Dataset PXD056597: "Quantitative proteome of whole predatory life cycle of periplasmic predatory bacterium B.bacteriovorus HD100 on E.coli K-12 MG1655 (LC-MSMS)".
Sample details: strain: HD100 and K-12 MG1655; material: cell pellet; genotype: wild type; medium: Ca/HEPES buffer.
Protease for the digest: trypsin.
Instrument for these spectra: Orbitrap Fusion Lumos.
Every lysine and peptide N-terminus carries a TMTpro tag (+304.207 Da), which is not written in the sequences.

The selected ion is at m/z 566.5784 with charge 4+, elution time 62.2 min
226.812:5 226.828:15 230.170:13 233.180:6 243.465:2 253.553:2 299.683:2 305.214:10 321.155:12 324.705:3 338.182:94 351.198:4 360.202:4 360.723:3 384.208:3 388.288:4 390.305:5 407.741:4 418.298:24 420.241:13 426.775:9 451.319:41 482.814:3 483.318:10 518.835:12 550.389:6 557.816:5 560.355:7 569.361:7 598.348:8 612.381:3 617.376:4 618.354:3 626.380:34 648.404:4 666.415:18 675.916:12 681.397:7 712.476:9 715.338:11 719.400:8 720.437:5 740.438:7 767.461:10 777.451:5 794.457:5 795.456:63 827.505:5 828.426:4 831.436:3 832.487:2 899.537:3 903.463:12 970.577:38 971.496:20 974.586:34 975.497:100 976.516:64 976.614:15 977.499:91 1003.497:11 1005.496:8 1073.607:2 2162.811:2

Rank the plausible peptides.
KDIATNVEWM[Oxidation]K (good, 95%)

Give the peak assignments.
y2(2+) = 299.683 | whole tag = 305.214 | y3-NH3(2+) = 384.208 | b2(2+) = 426.775 | y1 = 451.319 | b3(2+) = 483.318 | b4(2+) = 518.835 | b5-H2O(2+) = 560.355 | b5(2+) = 569.361 | y2 = 598.348 | b6-H2O(2+) = 617.376 | b6(2+) = 626.380 | b7(2+) = 675.916 | y3-CH4SO = 720.437 | b8(2+) = 740.438

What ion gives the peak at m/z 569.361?
Peak m/z 569.361 -> b5(2+): the first 5 residues (KDIAT), charge 2+.

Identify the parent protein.
Peptidoglycan-associated lipoprotein (pal, Q6MQ51), residues 79 to 89.

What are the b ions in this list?
b2, b3, b4, b5, b6, b7 and b8.